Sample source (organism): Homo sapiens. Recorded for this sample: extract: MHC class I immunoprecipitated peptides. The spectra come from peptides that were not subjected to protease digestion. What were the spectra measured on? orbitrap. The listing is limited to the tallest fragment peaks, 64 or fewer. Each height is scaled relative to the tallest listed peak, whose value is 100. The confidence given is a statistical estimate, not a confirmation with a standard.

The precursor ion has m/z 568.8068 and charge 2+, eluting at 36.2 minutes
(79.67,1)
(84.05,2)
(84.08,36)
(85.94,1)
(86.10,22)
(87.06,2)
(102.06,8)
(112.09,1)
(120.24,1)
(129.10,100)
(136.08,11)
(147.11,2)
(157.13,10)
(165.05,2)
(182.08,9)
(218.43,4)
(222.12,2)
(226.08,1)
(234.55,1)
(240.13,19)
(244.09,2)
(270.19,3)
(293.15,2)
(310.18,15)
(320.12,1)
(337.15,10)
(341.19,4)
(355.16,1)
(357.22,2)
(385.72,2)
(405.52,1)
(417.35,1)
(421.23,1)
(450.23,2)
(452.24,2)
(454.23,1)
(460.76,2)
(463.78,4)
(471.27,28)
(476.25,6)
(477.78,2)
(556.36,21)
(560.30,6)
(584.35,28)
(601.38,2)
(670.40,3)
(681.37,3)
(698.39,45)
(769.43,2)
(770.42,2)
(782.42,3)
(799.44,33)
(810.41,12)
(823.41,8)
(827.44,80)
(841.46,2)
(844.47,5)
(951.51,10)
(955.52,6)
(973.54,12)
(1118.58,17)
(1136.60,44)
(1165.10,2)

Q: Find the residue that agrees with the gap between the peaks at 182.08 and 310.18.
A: The peaks are 128.10 apart, matching lysine (K) with residue mass 128.09.

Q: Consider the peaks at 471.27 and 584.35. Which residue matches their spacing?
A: The observed gap, 113.08, agrees with the residue mass of leucine or isoleucine (L/I), 113.08.

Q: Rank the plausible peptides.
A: RISNINEKY
Confidence: firm, 99%
Other contenders: -

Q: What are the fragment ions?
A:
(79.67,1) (?)
(84.05,2) (immonium E-H2O)
(84.08,36) (immonium K-NH3)
(85.94,1) (?)
(86.10,22) (immonium L/I)
(87.06,2) (immonium N)
(102.06,8) (immonium E)
(112.09,1) (immonium R-NH3)
(120.24,1) (?)
(129.10,100) (?)
(136.08,11) (immonium Y)
(147.11,2) (?)
(157.13,10) (?)
(165.05,2) (?)
(182.08,9) (y1)
(218.43,4) (?)
(222.12,2) (?)
(226.08,1) (int. NE-H2O)
(234.55,1) (?)
(240.13,19) (?)
(244.09,2) (int. NE)
(270.19,3) (b2)
(293.15,2) (y2-NH3)
(310.18,15) (y2)
(320.12,1) (?)
(337.15,10) (?)
(341.19,4) (b6-NH3^2)
(355.16,1) (?)
(357.22,2) (b3)
(385.72,2) (?)
(405.52,1) (?)
(417.35,1) (?)
(421.23,1) (?)
(450.23,2) (?)
(452.24,2) (?)
(454.23,1) (?)
(460.76,2) (?)
(463.78,4) (?)
(471.27,28) (b4)
(476.25,6) (?)
(477.78,2) (?)
(556.36,21) (a5)
(560.30,6) (precursor-NH3^2)
(584.35,28) (b5)
(601.38,2) (?)
(670.40,3) (a6)
(681.37,3) (b6-NH3)
(698.39,45) (b6)
(769.43,2) (?)
(770.42,2) (?)
(782.42,3) (?)
(799.44,33) (a7)
(810.41,12) (b7-NH3)
(823.41,8) (?)
(827.44,80) (b7)
(841.46,2) (?)
(844.47,5) (?)
(951.51,10) (?)
(955.52,6) (?)
(973.54,12) (?)
(1118.58,17) (?)
(1136.60,44) (precursor)
(1165.10,2) (?)

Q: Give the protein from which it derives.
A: Phosphatidylinositol-3,5-bisphosphate 3-phosphatase MTMR3 (MTMR3, Q13615), residues 177 to 185.

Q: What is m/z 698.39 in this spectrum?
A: m/z 698.39 = b6; the first 6 residues (RISNIN), charge 1+.

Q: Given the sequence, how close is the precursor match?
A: By calculation the m/z is 568.8066, which means an error of +0.4 ppm.